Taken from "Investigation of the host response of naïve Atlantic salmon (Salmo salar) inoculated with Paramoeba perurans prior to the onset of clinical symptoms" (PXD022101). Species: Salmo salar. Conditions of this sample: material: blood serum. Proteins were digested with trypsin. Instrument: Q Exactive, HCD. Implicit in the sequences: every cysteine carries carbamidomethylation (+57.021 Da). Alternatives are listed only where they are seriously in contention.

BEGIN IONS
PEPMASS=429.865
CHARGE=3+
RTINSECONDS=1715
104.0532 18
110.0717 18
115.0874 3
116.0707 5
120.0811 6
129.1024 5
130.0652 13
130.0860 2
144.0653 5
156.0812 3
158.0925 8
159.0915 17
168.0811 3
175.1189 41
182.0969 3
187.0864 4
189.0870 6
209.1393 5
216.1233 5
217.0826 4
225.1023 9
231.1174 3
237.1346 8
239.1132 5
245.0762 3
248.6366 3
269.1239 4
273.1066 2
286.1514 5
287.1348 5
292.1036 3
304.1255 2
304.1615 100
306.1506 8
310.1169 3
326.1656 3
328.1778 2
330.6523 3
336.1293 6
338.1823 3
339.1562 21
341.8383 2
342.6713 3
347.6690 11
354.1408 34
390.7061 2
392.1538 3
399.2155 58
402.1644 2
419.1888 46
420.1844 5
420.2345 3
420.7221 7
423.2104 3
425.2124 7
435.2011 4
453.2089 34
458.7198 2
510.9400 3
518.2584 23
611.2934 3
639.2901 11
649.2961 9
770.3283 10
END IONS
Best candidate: DTHVWMVDER
Reliability: 99%
Modified residues: none
Elemental formula: C55H82N16O18S
Theoretical neutral mass: 1286.5714 Da
Share of listed intensity explained: 67%
Backbone bonds with an ion: 8 of 9
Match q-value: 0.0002
Measured neutral mass: 1286.573 Da
Order not shown by the fragments: D1-T2
Annotated peaks:
imm M	104.05
imm H	110.07
y_1-NH3	158.09
imm W	159.09
y_1	175.12
a_2	189.09
internal-HV-CO	209.14
b_2	217.08
internal-MV	231.12
internal-HV	237.13
internal-TH	239.11
internal-DE	245.08
y_2-H2O	286.15
y_2-NH3	287.13
y_2	304.16
b_3-H2O	336.13
internal-THV	338.18
b_3	354.14
y_3-NH3	402.16
y_3	419.19
internal-HVW	423.21
a_4	425.21
b_7++	435.20
b_4	453.21
y_7-H2O++	458.72
y_4	518.26
a_5	611.29
b_5	639.29
y_5	649.30
b_6	770.33